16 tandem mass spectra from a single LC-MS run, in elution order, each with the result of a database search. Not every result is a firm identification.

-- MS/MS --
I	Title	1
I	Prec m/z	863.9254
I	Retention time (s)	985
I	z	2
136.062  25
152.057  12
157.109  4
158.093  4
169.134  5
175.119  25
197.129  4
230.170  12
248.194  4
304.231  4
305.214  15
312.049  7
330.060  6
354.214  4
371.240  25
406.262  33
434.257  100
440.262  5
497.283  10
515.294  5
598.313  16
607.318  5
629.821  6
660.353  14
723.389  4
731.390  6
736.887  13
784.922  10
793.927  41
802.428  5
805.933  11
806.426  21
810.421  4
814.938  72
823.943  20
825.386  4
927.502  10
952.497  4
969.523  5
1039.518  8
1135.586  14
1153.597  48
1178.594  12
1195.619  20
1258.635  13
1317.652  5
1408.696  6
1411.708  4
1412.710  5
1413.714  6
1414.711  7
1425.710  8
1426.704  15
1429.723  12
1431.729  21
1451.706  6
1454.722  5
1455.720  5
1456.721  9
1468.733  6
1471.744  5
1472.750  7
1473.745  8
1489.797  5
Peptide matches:
* [TMTpro]-EPEAASSRGS[Phospho]PVR | 80%
* [TMTpro]-EPEAAS[Phospho]SRGSPVR | 10%
* [TMTpro]-EPEAASS[Phospho]RGSPVR | 5%
Positional isomers that this scan does not fully resolve.
Source protein: Ubiquitin carboxyl-terminal hydrolase 39 (Usp39, Q3TIX9); Protein's organism: Mus musculus
Ions assigned for the first candidate: {"157.109": "y(1)-18", "158.093": "y(1)-17", "169.134": "PV-28 internal", "175.119": "y(1)", "197.129": "PV internal", "305.214": "intact tag", "354.214": "y(3)-17", "371.240": "y(3)", "406.262": "a(1)", "434.257": "b(1)", "440.262": "y(4)-98", "497.283": "y(5)-98", "598.313": "y(12)-98^2", "629.821": "b(10)-98^2", "660.353": "b(3)", "731.390": "b(4)", "802.428": "b(5)", "814.938": "p-98^2", "969.523": "y(10)-98", "1195.619": "y(12)-98", "1258.635": "b(10)-98"}

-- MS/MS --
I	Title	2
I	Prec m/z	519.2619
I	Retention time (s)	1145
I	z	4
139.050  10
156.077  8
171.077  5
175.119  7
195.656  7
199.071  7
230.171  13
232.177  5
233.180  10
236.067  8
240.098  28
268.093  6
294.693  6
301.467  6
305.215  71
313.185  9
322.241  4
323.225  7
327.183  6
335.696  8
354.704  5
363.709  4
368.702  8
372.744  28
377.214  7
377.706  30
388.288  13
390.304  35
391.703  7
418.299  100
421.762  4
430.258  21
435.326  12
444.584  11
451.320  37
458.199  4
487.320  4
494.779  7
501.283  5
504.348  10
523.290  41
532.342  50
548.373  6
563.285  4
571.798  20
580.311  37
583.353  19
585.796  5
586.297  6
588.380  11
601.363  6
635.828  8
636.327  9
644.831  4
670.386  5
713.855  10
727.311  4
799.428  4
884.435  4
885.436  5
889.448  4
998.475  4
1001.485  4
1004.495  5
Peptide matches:
* [TMTpro]-LNS[Phospho]SENGEDRHK[TMTpro] | 60%
* [TMTpro]-LNSS[Phospho]ENGEDRHK[TMTpro] | 40%
Positional isomers that this scan does not fully resolve.
Source protein: Arginine/serine-rich coiled-coil protein 2 (Rsrc2, A2RTL5); Protein's organism: Mus musculus
Ions assigned for the first candidate: {"294.693": "y(2)^2", "305.215": "intact tag", "372.744": "y(3)^2", "390.304": "a(1)", "418.299": "b(1)", "430.258": "y(4)^2", "451.320": "y(1)", "458.199": "GEDR internal", "494.779": "y(5)^2", "504.348": "a(2)", "523.290": "y(6)^2", "532.342": "b(2)", "571.798": "y(7)-17^2", "580.311": "y(7)^2", "588.380": "y(2)", "601.363": "b(3)-98", "635.828": "y(8)-18^2", "636.327": "y(8)-18^2 13C", "644.831": "y(8)^2"}

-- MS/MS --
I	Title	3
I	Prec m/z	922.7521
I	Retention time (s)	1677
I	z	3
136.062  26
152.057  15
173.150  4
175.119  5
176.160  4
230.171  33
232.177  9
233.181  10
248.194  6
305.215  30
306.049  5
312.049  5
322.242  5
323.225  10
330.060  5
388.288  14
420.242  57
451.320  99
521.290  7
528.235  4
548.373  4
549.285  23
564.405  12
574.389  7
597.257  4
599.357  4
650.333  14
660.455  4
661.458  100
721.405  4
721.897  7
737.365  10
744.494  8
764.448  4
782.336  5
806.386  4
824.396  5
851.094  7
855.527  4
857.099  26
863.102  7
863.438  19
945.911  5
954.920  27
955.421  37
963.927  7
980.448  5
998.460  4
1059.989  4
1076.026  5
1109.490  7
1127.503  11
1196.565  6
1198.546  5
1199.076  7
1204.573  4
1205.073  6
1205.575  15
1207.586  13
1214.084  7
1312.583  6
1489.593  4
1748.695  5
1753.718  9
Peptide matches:
* [+304.2071]-DETSSSSEANS[+79.9663]RC[+58.0055]QT[+79.9663]PIK[+304.2071] | 90%
Source protein: Histone-lysine N-methyltransferase EZH2 (Ezh2, Q61188); Protein's organism: Mus musculus
Ions assigned: {"305.215": "intact tag", "420.242": "b(1)", "451.320": "y(1)", "521.290": "a(2)", "549.285": "b(2)", "564.405": "y(2)", "650.333": "b(3)", "661.458": "y(3)", "737.365": "b(4)", "744.494": "y(4)-98", "806.386": "b(5)-18", "824.396": "b(5)", "980.448": "b(7)-18", "998.460": "b(7)", "1127.503": "b(8)", "1198.546": "b(9)", "1312.583": "b(10)"}

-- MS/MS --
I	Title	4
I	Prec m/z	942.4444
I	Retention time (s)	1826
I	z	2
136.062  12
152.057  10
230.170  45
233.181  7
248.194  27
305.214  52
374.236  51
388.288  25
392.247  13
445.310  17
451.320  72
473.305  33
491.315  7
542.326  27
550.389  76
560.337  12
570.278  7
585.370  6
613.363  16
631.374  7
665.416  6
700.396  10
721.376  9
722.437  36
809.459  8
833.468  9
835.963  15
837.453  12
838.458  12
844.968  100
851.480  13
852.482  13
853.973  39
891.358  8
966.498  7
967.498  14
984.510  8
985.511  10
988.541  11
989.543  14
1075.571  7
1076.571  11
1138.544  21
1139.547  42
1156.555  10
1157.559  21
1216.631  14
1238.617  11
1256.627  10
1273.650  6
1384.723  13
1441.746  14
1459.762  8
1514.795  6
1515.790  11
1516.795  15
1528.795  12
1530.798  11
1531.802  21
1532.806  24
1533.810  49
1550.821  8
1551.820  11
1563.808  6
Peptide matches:
* [TMTpro]-SVS[Phospho]AS[Phospho]HEGDVK[TMTpro] | 98%
Elemental formula: C61[13C]14H126N16[15N]4O31P2; Source protein: Delta(14)-sterol reductase LBR (Lbr, Q3U9G9); Protein's organism: Mus musculus
Ions assigned: {"305.214": "intact tag", "392.247": "b(1)", "451.320": "y(1)", "473.305": "b(2)-18", "491.315": "b(2)", "550.389": "y(2)", "560.337": "b(3)-98", "631.374": "b(4)-98", "665.416": "y(3)", "722.437": "y(4)", "833.468": "y(5)-18", "851.480": "y(5)", "852.482": "y(5) 13C", "988.541": "y(6)", "989.543": "y(6) 13C"}

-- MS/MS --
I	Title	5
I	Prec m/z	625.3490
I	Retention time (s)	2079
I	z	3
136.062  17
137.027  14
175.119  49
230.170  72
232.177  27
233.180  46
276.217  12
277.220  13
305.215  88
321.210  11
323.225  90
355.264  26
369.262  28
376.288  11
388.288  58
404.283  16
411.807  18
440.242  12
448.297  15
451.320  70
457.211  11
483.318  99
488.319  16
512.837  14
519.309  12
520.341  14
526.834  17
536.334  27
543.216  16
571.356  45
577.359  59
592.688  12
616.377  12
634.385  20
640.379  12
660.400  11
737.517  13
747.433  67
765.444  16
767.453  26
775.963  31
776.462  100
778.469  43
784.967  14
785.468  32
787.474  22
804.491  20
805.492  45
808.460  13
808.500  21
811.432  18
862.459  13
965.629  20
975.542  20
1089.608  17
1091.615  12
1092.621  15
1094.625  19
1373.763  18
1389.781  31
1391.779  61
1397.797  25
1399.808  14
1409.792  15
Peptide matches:
* [TMTpro]-K[TMTpro]LDSM[Oxidation]GS[Phospho]K[TMTpro] | 95%
Elemental formula: C59[13C]21H140N13[15N]6O26PS; Source protein: Protein polybromo-1 (Pbrm1, D3Z3R4); Protein's organism: Mus musculus
Ions assigned: {"305.215": "intact tag", "369.262": "b(1)^2", "451.320": "y(1)", "483.318": "b(3)^2", "520.341": "y(2)-98", "526.834": "b(4)^2", "577.359": "y(3)-98", "592.688": "p-98^3", "737.517": "b(1)", "811.432": "y(5)-98", "965.629": "b(3)"}

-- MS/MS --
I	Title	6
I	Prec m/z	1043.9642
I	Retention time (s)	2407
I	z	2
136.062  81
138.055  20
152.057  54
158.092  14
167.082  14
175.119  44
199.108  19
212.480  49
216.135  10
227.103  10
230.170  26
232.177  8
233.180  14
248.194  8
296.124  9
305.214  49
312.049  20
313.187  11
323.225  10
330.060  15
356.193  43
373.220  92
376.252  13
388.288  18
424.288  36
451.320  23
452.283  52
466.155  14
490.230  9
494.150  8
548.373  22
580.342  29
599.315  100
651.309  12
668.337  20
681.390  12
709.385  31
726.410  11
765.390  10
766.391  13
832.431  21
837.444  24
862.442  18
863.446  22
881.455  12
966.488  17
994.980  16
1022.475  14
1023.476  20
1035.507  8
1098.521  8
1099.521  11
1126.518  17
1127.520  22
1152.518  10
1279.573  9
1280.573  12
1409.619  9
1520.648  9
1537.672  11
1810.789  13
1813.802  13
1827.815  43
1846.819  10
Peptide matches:
* [+304.2071]-FQEQEC[+58.0055]PPS[+79.9663]PEPTR | 90%
Source protein: Ras-related protein R-Ras2 (Rras2, P62071); Protein's organism: Mus musculus
Ions assigned: {"158.092": "y(1)-17", "175.119": "y(1)", "199.108": "PT internal", "227.103": "PE internal", "305.214": "intact tag", "356.193": "y(3)-17", "373.220": "y(3)", "424.288": "a(1)", "452.283": "b(1)", "580.342": "b(2)", "599.315": "y(5)", "668.337": "y(6)-98", "681.390": "a(3)", "709.385": "b(3)", "765.390": "y(7)-98", "837.444": "b(4)", "862.442": "y(8)-98", "966.488": "b(5)", "994.980": "p-98^2", "1537.672": "y(13)-98"}

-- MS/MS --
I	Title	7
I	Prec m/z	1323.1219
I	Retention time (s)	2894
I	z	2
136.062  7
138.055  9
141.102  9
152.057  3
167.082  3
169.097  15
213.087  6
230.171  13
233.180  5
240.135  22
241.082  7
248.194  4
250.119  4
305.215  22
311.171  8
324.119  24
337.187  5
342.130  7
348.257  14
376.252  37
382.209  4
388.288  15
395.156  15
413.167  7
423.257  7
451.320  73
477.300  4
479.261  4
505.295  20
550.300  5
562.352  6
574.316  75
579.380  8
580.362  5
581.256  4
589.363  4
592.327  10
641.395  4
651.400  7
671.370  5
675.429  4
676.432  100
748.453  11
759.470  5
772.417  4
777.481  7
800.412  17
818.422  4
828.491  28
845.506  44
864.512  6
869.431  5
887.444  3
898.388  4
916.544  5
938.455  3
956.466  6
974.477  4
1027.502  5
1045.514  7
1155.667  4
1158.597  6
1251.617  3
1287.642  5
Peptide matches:
* [TMTpro]-AES[Phospho]PETSAVES[Phospho]TQSTPQK[TMTpro] | 45%
* [TMTpro]-AES[Phospho]PETSAVEST[Phospho]QSTPQK[TMTpro] | 30%
* [TMTpro]-AESPET[Phospho]SAVES[Phospho]TQSTPQK[TMTpro] | 5%
* [TMTpro]-AESPETS[Phospho]AVES[Phospho]TQSTPQK[TMTpro] | 5%
Positional isomers that this scan does not fully resolve.
Source protein: Sister chromatid cohesion protein PDS5 homolog B (Pds5b, Q4VA53); Protein's organism: Mus musculus
Ions assigned for the first candidate: {"305.215": "intact tag", "348.257": "a(1)", "376.252": "b(1)", "451.320": "y(1)", "477.300": "a(2)", "505.295": "b(2)", "562.352": "y(2)-17", "574.316": "b(3)-98", "579.380": "y(2)", "671.370": "b(4)-98", "676.432": "y(3)", "759.470": "y(4)-18", "777.481": "y(4)", "800.412": "b(5)-98", "864.512": "y(5)", "898.388": "b(5)", "1158.597": "b(9)-98", "1287.642": "b(10)-98"}

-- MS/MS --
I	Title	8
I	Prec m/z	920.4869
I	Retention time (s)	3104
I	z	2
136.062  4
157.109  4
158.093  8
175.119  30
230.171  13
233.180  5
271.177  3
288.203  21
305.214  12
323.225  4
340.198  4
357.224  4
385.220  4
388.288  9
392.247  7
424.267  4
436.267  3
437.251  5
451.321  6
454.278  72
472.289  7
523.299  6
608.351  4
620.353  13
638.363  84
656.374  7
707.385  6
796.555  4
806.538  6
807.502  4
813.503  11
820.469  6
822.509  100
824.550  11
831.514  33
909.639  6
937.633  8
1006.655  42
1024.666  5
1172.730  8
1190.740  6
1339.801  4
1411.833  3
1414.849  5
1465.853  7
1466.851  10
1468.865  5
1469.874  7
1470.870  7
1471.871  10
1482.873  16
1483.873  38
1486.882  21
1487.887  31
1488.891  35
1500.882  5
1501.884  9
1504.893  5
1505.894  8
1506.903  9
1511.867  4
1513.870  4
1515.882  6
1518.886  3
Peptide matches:
* [TMTpro]-SK[TMTpro]LS[Phospho]PSPS[Phospho]LR | 75%
* [TMTpro]-SK[TMTpro]LSPS[Phospho]PS[Phospho]LR | 15%
* [TMTpro]-SK[TMTpro]LS[Phospho]PS[Phospho]PSLR | 5%
Positional isomers that this scan does not fully resolve.
Source protein: Zinc finger CCCH domain-containing protein 13 (Zc3h13, E9Q784); Protein's organism: Mus musculus
Ions assigned for the first candidate: {"157.109": "y(1)-18", "158.093": "y(1)-17", "175.119": "y(1)", "271.177": "y(2)-17", "288.203": "y(2)", "305.214": "intact tag", "357.224": "y(3)-98", "392.247": "b(1)", "454.278": "y(4)-98", "638.363": "y(6)-98", "796.555": "a(2)", "806.538": "b(2)-18", "824.550": "b(2)", "909.639": "a(3)", "937.633": "b(3)", "1006.655": "b(4)-98", "1190.740": "b(6)-98"}

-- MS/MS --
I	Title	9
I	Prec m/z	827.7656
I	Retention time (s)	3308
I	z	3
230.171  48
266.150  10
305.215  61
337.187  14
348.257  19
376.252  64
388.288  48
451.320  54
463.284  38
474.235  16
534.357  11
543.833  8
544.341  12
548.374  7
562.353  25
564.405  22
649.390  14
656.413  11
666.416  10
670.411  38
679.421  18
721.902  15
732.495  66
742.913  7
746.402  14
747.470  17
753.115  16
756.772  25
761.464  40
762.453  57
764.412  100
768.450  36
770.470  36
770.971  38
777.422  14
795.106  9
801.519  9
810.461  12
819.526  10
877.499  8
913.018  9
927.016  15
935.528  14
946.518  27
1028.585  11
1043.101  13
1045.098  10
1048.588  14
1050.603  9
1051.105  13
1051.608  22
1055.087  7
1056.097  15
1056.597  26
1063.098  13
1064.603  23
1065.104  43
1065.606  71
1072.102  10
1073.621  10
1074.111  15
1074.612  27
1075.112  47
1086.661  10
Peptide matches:
* [TMTpro]-ASVSDLS[Phospho]PRERS[Phospho]PALK[TMTpro] | 99%
Elemental formula: C88[13C]14H177N25[15N]4O37P2; Source protein: Thyroid hormone receptor-associated protein 3 (Thrap3, Q569Z6); Protein's organism: Mus musculus
Ions assigned: {"305.215": "intact tag", "348.257": "a(1)", "376.252": "b(1)", "451.320": "y(1)", "463.284": "b(2)", "534.357": "a(3)", "543.833": "y(7)-98^2", "544.341": "b(3)-18", "562.353": "b(3)", "564.405": "y(2)", "649.390": "b(4)", "670.411": "y(9)-98^2", "732.495": "y(4)", "742.913": "b(11)-98^2", "746.402": "b(5)-18", "764.412": "b(5)", "795.106": "p-98^3", "801.519": "y(5)-98", "877.499": "b(6)", "946.518": "b(7)-98", "1086.661": "y(7)-98"}

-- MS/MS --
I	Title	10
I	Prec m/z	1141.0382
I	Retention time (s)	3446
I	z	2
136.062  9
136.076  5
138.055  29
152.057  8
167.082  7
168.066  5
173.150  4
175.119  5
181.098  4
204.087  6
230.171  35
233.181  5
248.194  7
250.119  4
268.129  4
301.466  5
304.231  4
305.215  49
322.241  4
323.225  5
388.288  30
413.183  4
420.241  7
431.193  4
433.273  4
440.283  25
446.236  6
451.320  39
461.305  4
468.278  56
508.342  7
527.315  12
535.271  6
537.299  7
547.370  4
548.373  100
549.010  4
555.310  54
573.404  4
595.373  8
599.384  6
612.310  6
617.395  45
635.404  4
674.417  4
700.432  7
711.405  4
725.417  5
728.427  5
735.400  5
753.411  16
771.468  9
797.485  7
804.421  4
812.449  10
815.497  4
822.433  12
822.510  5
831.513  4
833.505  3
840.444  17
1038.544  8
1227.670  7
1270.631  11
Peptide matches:
* [TMTpro]-YSPTSPTYS[Phospho]PTS[Phospho]PK[TMTpro] | 75%
* [TMTpro]-YSPTSPTYS[Phospho]PT[Phospho]SPK[TMTpro] | 15%
* [TMTpro]-YSPTSPTY[Phospho]S[Phospho]PTSPK[TMTpro] | 5%
Positional isomers that this scan does not fully resolve.
Source protein: DNA-directed RNA polymerase II subunit RPB1 (Polr2a, P08775); Protein's organism: Mus musculus
Ions assigned for the first candidate: {"136.076": "Imm-Y", "305.215": "intact tag", "440.283": "a(1)", "451.320": "y(1)", "468.278": "b(1)", "527.315": "a(2)", "537.299": "b(2)-18", "548.373": "y(2)", "555.310": "b(2)", "617.395": "y(3)-98", "725.417": "a(4)", "735.400": "b(4)-18", "753.411": "b(4)", "812.449": "a(5)", "815.497": "y(5)-98", "822.433": "b(5)-18", "840.444": "b(5)", "1038.544": "b(7)", "1270.631": "b(9)-98"}

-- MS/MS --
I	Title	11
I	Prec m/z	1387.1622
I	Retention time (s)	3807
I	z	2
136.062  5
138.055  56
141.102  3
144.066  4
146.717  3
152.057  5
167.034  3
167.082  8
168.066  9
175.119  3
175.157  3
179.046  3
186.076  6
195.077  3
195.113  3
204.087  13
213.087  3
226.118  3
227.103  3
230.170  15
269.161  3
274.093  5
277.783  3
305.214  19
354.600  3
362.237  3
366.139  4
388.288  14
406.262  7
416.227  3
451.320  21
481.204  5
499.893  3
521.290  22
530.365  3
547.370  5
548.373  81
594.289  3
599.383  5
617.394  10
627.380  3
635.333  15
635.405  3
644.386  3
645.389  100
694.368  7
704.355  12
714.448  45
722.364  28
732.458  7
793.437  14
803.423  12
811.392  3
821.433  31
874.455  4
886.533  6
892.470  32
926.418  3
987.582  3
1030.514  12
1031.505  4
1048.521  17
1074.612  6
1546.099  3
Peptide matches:
* [TMTpro]-TDNSVASS[Phospho]PSSAISTAT[Phospho]PSPK[TMTpro] | 30%
* [TMTpro]-TDNSVASS[Phospho]PSSAISTATPS[Phospho]PK[TMTpro] | 25%
* [TMTpro]-TDNSVAS[Phospho]SPSSAISTAT[Phospho]PSPK[TMTpro] | 20%
* [TMTpro]-TDNSVAS[Phospho]SPSSAISTATPS[Phospho]PK[TMTpro] | 15%
Positional isomers that this scan does not fully resolve.
Source protein: Lysine-specific demethylase 6A (Kdm6a, O70546); Protein's organism: Mus musculus
Ions assigned for the first candidate: {"305.214": "intact tag", "406.262": "b(1)", "451.320": "y(1)", "521.290": "b(2)", "530.365": "y(2)-18", "548.373": "y(2)", "617.394": "y(3)-18", "635.333": "b(3)", "635.405": "y(3)", "694.368": "a(4)", "704.355": "b(4)-18", "714.448": "y(4)-18", "722.364": "b(4)", "732.458": "y(4)", "793.437": "a(5)", "803.423": "b(5)-18", "821.433": "b(5)", "874.455": "b(6)-18", "886.533": "y(6)-98", "892.470": "b(6)", "987.582": "y(7)-98", "1048.521": "b(8)-98", "1074.612": "y(8)-98"}

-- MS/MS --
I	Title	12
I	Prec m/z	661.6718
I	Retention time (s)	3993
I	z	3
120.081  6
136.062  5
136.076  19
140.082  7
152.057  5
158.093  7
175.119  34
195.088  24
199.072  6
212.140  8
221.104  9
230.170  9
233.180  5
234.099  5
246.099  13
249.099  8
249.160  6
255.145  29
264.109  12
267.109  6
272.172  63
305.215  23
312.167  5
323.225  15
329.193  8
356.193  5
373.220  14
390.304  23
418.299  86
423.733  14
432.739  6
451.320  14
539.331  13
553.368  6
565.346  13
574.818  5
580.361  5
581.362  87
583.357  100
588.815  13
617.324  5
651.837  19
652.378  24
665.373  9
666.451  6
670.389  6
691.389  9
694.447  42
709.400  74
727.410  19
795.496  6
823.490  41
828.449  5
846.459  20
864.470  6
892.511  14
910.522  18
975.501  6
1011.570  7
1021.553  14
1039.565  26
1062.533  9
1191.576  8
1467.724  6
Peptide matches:
* [TMTpro]-IYLESEHGS[Phospho]PLTPR | 99%
Elemental formula: C79[13C]7H137N20[15N]2O29P; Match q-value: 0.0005; Source protein: BCL11 transcription factor A (Bcl11a, Q9QYE3); Protein's organism: Mus musculus
Ions assigned: {"136.076": "Imm-Y", "158.093": "y(1)-17", "175.119": "y(1)", "195.088": "HG internal", "249.099": "EH-18 internal", "255.145": "y(2)-17", "267.109": "EH internal", "272.172": "y(2)", "305.215": "intact tag", "356.193": "y(3)-17", "373.220": "y(3)", "390.304": "a(1)", "418.299": "b(1)", "423.733": "y(8)-98^2", "553.368": "a(2)", "565.346": "y(5)-18", "581.362": "b(2)", "583.357": "y(5)", "588.815": "b(7)^2", "617.324": "b(8)^2", "651.837": "b(9)-98^2", "652.378": "y(6)-98", "666.451": "a(3)", "694.447": "b(3)", "709.400": "y(7)-98", "795.496": "a(4)", "823.490": "b(4)", "846.459": "y(8)-98", "892.511": "b(5)-18", "910.522": "b(5)", "975.501": "y(9)-98", "1011.570": "a(6)", "1021.553": "b(6)-18", "1039.565": "b(6)", "1062.533": "y(10)-98", "1191.576": "y(11)-98", "1467.724": "y(13)-98"}

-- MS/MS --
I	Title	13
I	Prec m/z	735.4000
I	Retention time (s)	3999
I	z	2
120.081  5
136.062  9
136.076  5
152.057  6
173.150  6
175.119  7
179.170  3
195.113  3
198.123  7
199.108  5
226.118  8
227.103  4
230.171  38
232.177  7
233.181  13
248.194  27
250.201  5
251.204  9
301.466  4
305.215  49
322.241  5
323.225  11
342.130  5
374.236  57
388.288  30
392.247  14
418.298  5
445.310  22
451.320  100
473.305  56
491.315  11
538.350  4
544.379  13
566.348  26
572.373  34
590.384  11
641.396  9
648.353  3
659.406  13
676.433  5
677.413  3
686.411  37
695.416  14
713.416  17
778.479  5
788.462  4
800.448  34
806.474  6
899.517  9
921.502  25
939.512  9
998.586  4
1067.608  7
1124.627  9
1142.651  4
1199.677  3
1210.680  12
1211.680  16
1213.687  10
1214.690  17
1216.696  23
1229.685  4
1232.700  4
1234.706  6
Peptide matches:
* [TMTpro]-S[Phospho]VVSFDK[TMTpro] | 99%
Elemental formula: C51[13C]14H107N10[15N]4O21P; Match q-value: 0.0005; Source protein: Scaffold attachment factor B1 (Safb, D3YXK2); Protein's organism: Mus musculus
Ions assigned: {"120.081": "Imm-F", "305.215": "intact tag", "451.320": "y(1)", "473.305": "b(2)-98", "566.348": "y(2)", "572.373": "b(3)-98", "659.406": "b(4)-98", "686.411": "p-98^2", "713.416": "y(3)", "800.448": "y(4)", "806.474": "b(5)-98", "899.517": "y(5)", "921.502": "b(6)-98", "998.586": "y(6)"}

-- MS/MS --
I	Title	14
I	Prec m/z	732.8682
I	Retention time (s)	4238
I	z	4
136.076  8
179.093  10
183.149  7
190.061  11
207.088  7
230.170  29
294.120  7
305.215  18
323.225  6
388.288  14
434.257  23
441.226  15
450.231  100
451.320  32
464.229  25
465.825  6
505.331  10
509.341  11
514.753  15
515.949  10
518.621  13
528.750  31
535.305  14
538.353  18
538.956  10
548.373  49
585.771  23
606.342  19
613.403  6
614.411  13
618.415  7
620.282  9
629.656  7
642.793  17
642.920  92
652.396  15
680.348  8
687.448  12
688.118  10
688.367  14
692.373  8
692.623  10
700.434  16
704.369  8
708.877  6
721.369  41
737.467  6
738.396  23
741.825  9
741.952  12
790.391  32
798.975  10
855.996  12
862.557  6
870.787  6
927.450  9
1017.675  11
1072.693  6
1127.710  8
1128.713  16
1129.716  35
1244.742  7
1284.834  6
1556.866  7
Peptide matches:
* [TMTpro]-ETSDS[Phospho]HENNMDGPISLIRPK[TMTpro] | 50%
* [TMTpro]-ETS[Phospho]DSHENNMDGPISLIRPK[TMTpro] | 40%
Positional isomers that this scan does not fully resolve.
Source protein: Zinc finger protein Helios (Ikzf2, P81183); Protein's organism: Mus musculus
Ions assigned for the first candidate: {"305.215": "intact tag", "434.257": "b(1)", "451.320": "y(1)", "465.825": "y(5)^2", "509.341": "y(6)^2", "535.305": "b(2)", "548.373": "y(2)", "614.411": "y(8)^2", "642.920": "y(9)^2", "687.448": "y(3)-17", "700.434": "y(10)^2", "1017.675": "y(6)", "1284.834": "y(9)"}

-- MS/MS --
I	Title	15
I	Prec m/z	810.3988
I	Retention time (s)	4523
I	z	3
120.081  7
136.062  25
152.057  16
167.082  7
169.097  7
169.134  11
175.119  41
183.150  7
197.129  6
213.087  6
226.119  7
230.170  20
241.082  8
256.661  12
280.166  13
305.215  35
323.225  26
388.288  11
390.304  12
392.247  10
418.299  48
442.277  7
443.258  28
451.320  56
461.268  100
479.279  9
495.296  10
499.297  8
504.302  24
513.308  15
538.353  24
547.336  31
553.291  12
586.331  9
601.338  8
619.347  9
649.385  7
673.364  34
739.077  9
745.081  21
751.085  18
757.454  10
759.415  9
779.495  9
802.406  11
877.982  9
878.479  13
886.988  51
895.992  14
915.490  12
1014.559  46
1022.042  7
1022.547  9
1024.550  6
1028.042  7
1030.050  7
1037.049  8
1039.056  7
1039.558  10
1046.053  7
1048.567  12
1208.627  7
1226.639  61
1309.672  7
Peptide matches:
* [TMTpro]-SS[Phospho]PPLRT[Phospho]PDVLESSGPAVR | 99%
Elemental formula: C92[13C]7H168N26[15N]2O38P2; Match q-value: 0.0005; Source protein: Ribosomal protein S6 kinase alpha-4 (Rps6ka4, Q9Z2B9); Protein's organism: Mus musculus
Ions assigned: {"175.119": "y(1)", "226.119": "GPA internal", "305.215": "intact tag", "392.247": "b(1)", "442.277": "y(4)", "461.268": "b(2)-98", "499.297": "y(5)", "553.291": "b(7)-98^2", "586.331": "y(6)", "673.364": "y(7)", "802.406": "y(8)", "886.988": "y(17)-98^2", "915.490": "y(9)", "1014.559": "y(10)", "1208.627": "y(12)-18", "1226.639": "y(12)", "1309.672": "y(13)-98"}

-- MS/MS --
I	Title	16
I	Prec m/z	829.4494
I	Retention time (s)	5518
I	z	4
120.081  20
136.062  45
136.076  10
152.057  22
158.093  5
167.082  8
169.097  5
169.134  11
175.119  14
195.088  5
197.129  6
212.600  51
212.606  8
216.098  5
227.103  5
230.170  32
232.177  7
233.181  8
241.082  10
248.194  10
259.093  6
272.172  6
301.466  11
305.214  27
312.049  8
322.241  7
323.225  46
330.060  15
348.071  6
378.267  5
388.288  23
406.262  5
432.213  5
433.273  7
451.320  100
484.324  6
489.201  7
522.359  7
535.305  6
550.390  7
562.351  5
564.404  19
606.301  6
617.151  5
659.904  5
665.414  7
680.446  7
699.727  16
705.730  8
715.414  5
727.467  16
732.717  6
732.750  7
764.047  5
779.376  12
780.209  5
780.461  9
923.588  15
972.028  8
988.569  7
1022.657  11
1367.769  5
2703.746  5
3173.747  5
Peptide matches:
* [TMTpro]-TEEDS[Phospho]K[TMTpro]S[Phospho]IK[TMTpro]SDVPVYLK[TMTpro] | 35%
* [TMTpro]-TEEDS[Phospho]K[TMTpro]SIK[TMTpro]S[Phospho]DVPVYLK[TMTpro] | 35%
* [TMTpro]-TEEDSK[TMTpro]S[Phospho]IK[TMTpro]S[Phospho]DVPVYLK[TMTpro] | 25%
Positional isomers that this scan does not fully resolve.
Source protein: Centrosomal protein of 170 kDa (Cep170, Q6A065); Protein's organism: Mus musculus
Ions assigned for the first candidate: {"136.076": "Imm-Y", "305.214": "intact tag", "378.267": "a(1)", "406.262": "b(1)", "451.320": "y(1)", "535.305": "b(2)", "564.404": "y(2)", "727.467": "y(3)", "779.376": "b(4)", "923.588": "y(5)", "1022.657": "y(6)"}

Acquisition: Material from Mus musculus was analysed. Conditions of this sample: run type: fraction series; material: leukemia cells from xenograft; health: CRLF2-rearranged Ph-like B-cell acute lymphoblastic leukemia; treatment: ruxolitinib in vivo; extract: TiO2 phosphopeptide enrichment; mixed channels: ruxolitinib 0, 3, 7, 28, 56 days in two xenograft models; fraction: 9. Digestion of the proteins employed trypsin. MS instrument: Q Exactive HF | fragmentation: HCD.